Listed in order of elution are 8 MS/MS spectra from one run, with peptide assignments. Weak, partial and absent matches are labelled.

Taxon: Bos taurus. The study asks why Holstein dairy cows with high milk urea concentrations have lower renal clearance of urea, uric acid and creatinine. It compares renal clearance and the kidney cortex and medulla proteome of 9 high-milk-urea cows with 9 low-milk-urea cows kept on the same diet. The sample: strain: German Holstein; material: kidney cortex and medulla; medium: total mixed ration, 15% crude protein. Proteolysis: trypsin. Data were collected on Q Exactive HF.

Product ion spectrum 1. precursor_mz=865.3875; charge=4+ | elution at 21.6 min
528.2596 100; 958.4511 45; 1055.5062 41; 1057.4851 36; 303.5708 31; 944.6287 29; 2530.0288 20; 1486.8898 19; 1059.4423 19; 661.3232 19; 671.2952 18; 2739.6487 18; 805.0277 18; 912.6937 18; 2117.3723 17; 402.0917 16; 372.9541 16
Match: EVAENQQNQTSDPEEEKGSQSSPPAESQSSPR selected as M+1, uncertain, 55%
Peak assignments: 528.2596 [y10 2+], 661.3232 [y6], 671.2952 [b6], 958.4511 [y9], 1055.5062 [y10], 1057.4851 [y20 2+]

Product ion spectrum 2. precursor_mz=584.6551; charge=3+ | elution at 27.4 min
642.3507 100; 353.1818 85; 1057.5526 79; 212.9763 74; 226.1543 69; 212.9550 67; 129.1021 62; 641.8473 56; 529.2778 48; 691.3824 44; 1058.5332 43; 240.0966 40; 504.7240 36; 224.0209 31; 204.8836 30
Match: KPSGVSGSKAGVLPSHSR selected as M+1, uncertain, 60%
Peak assignments: 226.1543 [b2], 353.1818 [b4-NH3], 641.8473 [y13 2+], 642.3507 [y13 2+ iso1], 691.3824 [y14 2+]

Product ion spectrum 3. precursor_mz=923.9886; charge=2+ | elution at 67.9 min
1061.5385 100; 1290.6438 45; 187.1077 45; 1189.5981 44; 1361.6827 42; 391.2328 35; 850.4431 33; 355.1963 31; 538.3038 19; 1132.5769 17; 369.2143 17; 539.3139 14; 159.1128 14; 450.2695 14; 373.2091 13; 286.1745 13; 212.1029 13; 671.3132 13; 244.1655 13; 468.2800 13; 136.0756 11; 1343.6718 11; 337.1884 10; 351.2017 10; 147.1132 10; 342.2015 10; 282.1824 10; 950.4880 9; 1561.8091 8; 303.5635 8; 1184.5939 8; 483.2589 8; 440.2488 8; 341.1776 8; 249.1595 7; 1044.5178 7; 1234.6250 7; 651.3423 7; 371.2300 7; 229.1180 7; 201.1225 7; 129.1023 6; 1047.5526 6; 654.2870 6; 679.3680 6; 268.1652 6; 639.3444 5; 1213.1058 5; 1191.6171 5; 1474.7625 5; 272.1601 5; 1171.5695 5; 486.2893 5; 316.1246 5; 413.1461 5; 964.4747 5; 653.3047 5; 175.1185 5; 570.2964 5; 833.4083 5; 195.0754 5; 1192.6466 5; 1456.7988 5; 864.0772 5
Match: SVVSLATGAPNPNTFPFK, favoured, 75%
Peak assignments: 129.1023 [y1-H2O], 147.1132 [y1], 159.1128 [a2], 187.1077 [b2], 201.1225 [internal-SL], 212.1029 [internal-PN], 268.1652 [b3-H2O], 272.1601 [internal-SLA], 286.1745 [b3], 355.1963 [b4-H2O], 371.2300 [internal-VSLA], 373.2091 [b4], 391.2328 [y3], 468.2800 [b5-H2O], 486.2893 [b5], 538.3038 [y4], 539.3139 [b6-H2O], 639.3444 [y5], 671.3132 [internal-PNPNTF], 833.4083 [y7-NH3], 850.4431 [y7], 964.4747 [y8], 1044.5178 [y9-NH3], 1061.5385 [y9], 1132.5769 [y10], 1171.5695 [y11-H2O], 1189.5981 [y11], 1290.6438 [y12], 1343.6718 [y13-H2O], 1361.6827 [y13], 1474.7625 [y14], 1561.8091 [y15]

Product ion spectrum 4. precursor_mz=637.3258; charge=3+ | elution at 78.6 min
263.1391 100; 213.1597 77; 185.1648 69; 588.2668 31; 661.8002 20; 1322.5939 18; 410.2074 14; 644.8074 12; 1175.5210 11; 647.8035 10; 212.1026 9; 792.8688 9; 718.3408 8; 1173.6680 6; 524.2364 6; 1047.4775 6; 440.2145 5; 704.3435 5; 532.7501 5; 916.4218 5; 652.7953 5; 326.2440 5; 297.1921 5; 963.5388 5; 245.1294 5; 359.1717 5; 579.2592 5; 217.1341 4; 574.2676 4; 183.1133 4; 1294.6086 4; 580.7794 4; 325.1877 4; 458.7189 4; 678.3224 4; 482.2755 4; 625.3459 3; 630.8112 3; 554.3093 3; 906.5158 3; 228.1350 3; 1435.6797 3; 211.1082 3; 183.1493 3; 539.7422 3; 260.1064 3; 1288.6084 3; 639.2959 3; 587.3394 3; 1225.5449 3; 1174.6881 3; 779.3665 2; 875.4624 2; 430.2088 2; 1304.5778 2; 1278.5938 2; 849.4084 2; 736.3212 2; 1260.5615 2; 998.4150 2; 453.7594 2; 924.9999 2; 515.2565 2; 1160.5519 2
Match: LVLPGGIDTHTHMQFPF, favoured, 75%
Peak assignments: 185.1648 [a2], 212.1026 [internal-PGG], 213.1597 [b2], 228.1350 [internal-GGI], 245.1294 [y2-H2O], 260.1064 [internal-MQ], 263.1391 [y2], 325.1877 [internal-LPGG], 326.2440 [b3], 410.2074 [y3], 440.2145 [internal-PGGID], 792.8688 [y14 2+], 849.4084 [y15 2+]

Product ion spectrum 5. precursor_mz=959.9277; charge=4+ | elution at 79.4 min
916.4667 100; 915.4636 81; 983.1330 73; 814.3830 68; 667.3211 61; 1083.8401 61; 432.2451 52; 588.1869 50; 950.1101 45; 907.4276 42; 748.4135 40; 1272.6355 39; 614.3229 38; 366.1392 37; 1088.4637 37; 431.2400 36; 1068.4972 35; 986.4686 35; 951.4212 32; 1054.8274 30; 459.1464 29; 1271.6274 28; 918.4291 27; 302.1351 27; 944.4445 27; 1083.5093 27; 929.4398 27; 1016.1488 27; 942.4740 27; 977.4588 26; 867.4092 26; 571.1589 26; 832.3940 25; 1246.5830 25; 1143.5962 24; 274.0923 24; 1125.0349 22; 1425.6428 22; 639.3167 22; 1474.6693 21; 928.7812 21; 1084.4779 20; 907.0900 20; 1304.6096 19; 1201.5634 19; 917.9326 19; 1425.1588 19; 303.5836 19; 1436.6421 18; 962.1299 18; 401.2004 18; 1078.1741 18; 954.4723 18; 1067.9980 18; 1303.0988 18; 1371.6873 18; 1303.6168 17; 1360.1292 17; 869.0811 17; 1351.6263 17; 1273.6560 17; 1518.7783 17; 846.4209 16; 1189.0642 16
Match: DDNNESDVVENLDEIYHTGTFVQIHEM[Oxidation]QDLGDK selected as M+1, probable, 90%; or DDNNESDVVEN[Deamidated]LDEIYHTGTFVQIHEM[Oxidation]QDLGDK, outside chance, 5%
Modified residues: oxidation on M27; Chemical formula: C161H243N43O64S; Theoretical neutral mass: 3834.6803 Da; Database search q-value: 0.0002; Source protein: Lon protease homolog, mitochondrial (LONP1, Q59HJ6); Position in protein: 172-204; Order not fixed by the main ion series: D1-N4, S6-D7, E14-I15, G19-Q23, E26-D29, L30-K33
Peak assignments (best match): 302.1351 [y3-NH3], 401.2004 [internal-SDVV], 432.2451 [y4], 459.1464 [b4], 571.1589 [b5-NH3], 588.1869 [b5], 867.4092 [y15 2+], 869.0811 [y22 3+], 907.0900 [y23 3+], 907.4276 [y23 3+ iso1], 917.9326 [y16 2+], 918.4291 [y16 2+ iso1], 950.1101 [y24 3+], 951.4212 [y8], 954.4723 [y17-CH4SO 2+], 977.4588 [y17-H2O 2+], 983.1330 [y25 3+], 986.4686 [y17 2+], 1016.1488 [y26 3+], 1067.9980 [y18 2+], 1068.4972 [y18 2+ iso1], 1083.5093 [y28 3+], 1083.8401 [y28 3+ iso1], 1088.4637 [y9], 1189.0642 [y20 2+], 1201.5634 [y10], 1246.5830 [y21 2+], 1303.0988 [y22 2+], 1351.6263 [y23-NH3 2+], 1360.1292 [y23 2+]

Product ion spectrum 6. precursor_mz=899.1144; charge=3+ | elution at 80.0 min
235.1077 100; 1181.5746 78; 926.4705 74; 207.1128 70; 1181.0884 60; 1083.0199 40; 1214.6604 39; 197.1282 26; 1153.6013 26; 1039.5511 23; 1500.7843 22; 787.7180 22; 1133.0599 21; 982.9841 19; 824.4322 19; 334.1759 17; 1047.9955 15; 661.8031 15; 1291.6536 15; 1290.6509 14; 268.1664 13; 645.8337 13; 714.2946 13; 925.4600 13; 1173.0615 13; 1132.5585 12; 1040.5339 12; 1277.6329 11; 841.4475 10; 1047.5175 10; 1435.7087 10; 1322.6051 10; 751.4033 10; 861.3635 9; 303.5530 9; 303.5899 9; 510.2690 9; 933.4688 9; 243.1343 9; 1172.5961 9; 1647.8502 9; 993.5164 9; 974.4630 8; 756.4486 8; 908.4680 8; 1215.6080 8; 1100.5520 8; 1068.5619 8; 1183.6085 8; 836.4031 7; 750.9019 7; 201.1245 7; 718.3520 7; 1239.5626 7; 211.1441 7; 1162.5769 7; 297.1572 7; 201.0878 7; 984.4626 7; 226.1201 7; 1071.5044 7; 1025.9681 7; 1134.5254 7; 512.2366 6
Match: SFVPVAEDSDFPIHNLPYGVFSTR selected as M+1, secure, 99%
Modified residues: none; Chemical formula: C125H180N30O37; Theoretical neutral mass: 2693.3126 Da; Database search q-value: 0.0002; Source protein: Fumarylacetoacetase (FAH, A5PKH3); Position in protein: 2-25; Order not fixed by the main ion series: S1-F2, S9-D10, P12-I13, Y18-V20, F21-R24
Peak assignments: 197.1282 [internal-VP], 201.0878 [internal-AE], 207.1128 [a2], 211.1441 [internal-PI], 235.1077 [b2], 268.1664 [internal-PVA], 334.1759 [b3], 510.2690 [y4], 512.2366 [internal-PVAED], 645.8337 [y11 2+], 750.9019 [y13 2+], 751.4033 [y13 2+ iso1], 787.7180 [y21 3+], 824.4322 [y14 2+], 908.4680 [y8-H2O], 925.4600 [y16 2+], 926.4705 [y8], 933.4688 [b17 2+], 974.4630 [y17-NH3 2+], 982.9841 [y17 2+], 1039.5511 [y9], 1047.5175 [y18 2+], 1083.0199 [y19 2+], 1132.5585 [y20 2+], 1133.0599 [y20 2+ iso1], 1153.6013 [y10], 1181.0884 [y21 2+], 1290.6509 [y11], 1291.6536 [y11 iso1], 1500.7843 [y13], 1647.8502 [y14]

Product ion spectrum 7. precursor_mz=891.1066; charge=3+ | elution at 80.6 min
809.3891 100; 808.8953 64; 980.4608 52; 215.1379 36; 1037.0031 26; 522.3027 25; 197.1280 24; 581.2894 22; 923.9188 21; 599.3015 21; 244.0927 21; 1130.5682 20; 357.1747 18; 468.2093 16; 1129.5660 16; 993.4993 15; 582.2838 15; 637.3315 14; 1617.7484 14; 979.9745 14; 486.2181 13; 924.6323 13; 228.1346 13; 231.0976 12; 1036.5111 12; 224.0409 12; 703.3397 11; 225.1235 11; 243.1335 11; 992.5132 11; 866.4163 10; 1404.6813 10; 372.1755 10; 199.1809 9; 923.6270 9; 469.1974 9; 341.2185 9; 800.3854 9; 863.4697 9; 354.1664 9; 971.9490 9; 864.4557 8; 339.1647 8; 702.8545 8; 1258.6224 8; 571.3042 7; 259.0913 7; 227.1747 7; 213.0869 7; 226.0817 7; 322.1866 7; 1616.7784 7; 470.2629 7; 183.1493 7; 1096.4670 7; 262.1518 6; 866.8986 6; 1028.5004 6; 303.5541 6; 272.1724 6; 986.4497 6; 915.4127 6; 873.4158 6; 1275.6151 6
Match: EIENLILNDPDFQHENLN[Deamidated]FLSR, secure, 98%
Modified residues: deamidation on N18; Chemical formula: C118H179N31O40; Theoretical neutral mass: 2670.2926 Da; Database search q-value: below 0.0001; Source protein: Peroxisomal acyl-coenzyme A oxidase 1 (ACOX1, Q3SZP5); Position in protein: 35-56; Order not fixed by the main ion series: E1-I2, P10-D11, Q13-H14, N16-L17, F19-L20, S21-R22
Peak assignments: 199.1809 [internal-LI-CO], 213.0869 [internal-DP], 215.1379 [a2], 225.1235 [b2-H2O], 226.0817 [internal-EN-H2O], 227.1747 [internal-LI], 228.1346 [internal-NL], 243.1335 [b2], 244.0927 [internal-EN], 262.1518 [y2], 339.1647 [internal-IEN-H2O], 341.2185 [internal-NLI], 354.1664 [b3-H2O], 357.1747 [internal-IEN], 372.1755 [b3], 468.2093 [b4-H2O], 470.2629 [internal-IENL], 486.2181 [b4], 522.3027 [y4], 571.3042 [a5], 581.2894 [b5-H2O], 599.3015 [b5], 637.3315 [y5], 703.3397 [y11 2+], 800.3854 [y13-H2O 2+], 809.3891 [y13 2+], 864.4557 [y7], 866.8986 [y14 2+], 915.4127 [y15-NH3 2+], 923.9188 [y15 2+], 971.9490 [y16-NH3 2+], 980.4608 [y16 2+], 993.4993 [y8], 1037.0031 [y17 2+], 1258.6224 [y10], 1617.7484 [y13]

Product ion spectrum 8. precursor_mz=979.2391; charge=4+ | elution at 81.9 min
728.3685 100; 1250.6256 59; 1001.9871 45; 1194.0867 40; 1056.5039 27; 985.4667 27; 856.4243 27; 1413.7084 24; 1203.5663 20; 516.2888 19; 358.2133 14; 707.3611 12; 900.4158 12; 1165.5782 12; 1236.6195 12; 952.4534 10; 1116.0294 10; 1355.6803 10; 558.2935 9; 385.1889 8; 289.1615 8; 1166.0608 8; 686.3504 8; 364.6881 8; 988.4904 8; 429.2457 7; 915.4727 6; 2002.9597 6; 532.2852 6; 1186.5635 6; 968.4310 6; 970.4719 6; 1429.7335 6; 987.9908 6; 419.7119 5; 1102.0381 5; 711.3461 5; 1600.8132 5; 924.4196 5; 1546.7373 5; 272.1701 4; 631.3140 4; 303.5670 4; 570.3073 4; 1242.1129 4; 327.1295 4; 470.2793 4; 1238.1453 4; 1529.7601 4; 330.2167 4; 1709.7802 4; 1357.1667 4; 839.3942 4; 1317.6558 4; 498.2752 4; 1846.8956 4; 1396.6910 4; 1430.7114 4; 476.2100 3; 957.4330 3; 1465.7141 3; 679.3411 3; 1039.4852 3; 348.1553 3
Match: AFITHGGTN[Deamidated]GIYEAIYHGVPMVGLPLFAEQPDNINR selected as M+1, probable, 90%
Modified residues: deamidation on N9; Chemical formula: C178H266N46O52S; Theoretical neutral mass: 3911.9305 Da; Source protein: UDP-glucuronosyltransferase (LOC100138004, E1BBB3); Position in protein: 372-407; Order not fixed by the main ion series: A1-H5, G6-N9, I11-I15, Y16-H17, P20-M21, P25-L26, N33-I34, N35-R36
Peak assignments: 289.1615 [y2], 327.1295 [internal-PDN], 348.1553 [internal-FAE], 358.2133 [internal-PLF], 364.6881 [y6 2+], 385.1889 [internal-GVPM], 419.7119 [y7-H2O 2+], 429.2457 [internal-PLFA], 476.2100 [internal-FAEQ], 498.2752 [y4-H2O], 516.2888 [y4], 558.2935 [internal-PLFAE], 570.3073 [b5], 631.3140 [y5], 686.3504 [internal-PLFAEQ], 707.3611 [y12 2+], 711.3461 [y6-NH3], 728.3685 [y6], 839.3942 [y7-NH3], 856.4243 [y7], 900.4158 [b9], 952.4534 [b18 2+], 957.4330 [b10], 968.4310 [y8-NH3], 985.4667 [y8], 1001.9871 [b19 2+], 1039.4852 [y9-NH3], 1056.5039 [y9], 1116.0294 [b21 2+], 1165.5782 [b22 2+], 1186.5635 [y10-NH3], 1194.0867 [b23 2+], 1203.5663 [y10], 1242.1129 [b24-NH3 2+], 1250.6256 [b24 2+], 1355.6803 [b26 2+], 1396.6910 [y12-NH3], 1413.7084 [y12], 1546.7373 [b15], 1846.8956 [b17], 2002.9597 [b19]